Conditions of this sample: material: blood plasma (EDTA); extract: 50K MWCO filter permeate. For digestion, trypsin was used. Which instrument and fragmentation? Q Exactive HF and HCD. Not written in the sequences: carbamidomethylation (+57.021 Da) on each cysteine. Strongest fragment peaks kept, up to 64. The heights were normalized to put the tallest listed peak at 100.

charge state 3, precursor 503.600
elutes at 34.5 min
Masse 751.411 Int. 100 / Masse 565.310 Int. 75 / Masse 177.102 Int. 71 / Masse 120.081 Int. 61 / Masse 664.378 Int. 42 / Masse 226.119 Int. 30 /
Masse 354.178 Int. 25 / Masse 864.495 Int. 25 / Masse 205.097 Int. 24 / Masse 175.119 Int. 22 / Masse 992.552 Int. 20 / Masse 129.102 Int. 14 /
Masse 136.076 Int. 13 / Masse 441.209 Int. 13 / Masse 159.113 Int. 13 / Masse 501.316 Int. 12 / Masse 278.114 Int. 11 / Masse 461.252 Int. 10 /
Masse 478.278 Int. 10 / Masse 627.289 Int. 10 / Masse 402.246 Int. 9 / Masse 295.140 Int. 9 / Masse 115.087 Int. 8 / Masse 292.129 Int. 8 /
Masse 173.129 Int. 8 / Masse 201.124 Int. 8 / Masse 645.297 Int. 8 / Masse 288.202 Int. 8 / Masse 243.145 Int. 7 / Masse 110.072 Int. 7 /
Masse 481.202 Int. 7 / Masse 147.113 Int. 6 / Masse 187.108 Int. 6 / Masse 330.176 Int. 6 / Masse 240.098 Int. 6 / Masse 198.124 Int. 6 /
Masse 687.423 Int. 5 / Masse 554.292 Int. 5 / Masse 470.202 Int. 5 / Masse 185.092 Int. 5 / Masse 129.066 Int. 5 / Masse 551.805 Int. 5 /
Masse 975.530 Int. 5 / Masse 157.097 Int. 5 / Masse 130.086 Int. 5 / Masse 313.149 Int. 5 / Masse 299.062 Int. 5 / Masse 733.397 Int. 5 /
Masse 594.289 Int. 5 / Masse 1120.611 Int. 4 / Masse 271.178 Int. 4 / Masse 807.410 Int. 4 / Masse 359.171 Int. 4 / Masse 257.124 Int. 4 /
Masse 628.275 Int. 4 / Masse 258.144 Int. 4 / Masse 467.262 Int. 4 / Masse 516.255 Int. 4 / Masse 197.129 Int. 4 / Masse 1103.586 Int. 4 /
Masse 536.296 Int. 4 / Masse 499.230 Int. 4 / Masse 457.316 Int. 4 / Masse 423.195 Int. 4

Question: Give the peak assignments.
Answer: {"751.411": "y6", "565.310": "y4", "177.102": "a2", "120.081": "imm(F)", "664.378": "y5", "226.119": "PQ internal", "354.178": "PQQ internal", "864.495": "y7", "205.097": "b2", "175.119": "y1", "992.552": "y8", "441.209": "SPQQ internal", "159.113": "SV-CO internal", "278.114": "SW(+3.99) internal", "461.252": "y3-NH3", "478.278": "y3", "627.289": "b6-H2O", "295.140": "SPQ-H2O internal", "292.129": "b3", "173.129": "IS-CO internal", "201.124": "IS internal", "645.297": "b6", "288.202": "y2", "187.108": "SV internal", "198.124": "PQ-CO internal", "554.292": "PQQIS internal", "185.092": "SP internal", "551.805": "y9-H2O(2+)", "975.530": "y8-NH3", "157.097": "SP-CO internal", "313.149": "SPQ internal", "733.397": "y6-H2O", "1120.611": "y9", "271.178": "y2-NH3", "257.124": "QQ internal", "628.275": "b6-NH3", "467.262": "PQQI internal", "1103.586": "y9-NH3", "499.230": "b5-H2O"}

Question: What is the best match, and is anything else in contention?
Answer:
1. GFSPQQISVSW(+3.99)LR	0.90

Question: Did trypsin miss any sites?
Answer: None were missed.

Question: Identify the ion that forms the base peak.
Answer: The ion y6 accounts for m/z 751.411: the last 6 residues (SVSWLR), charge 1+.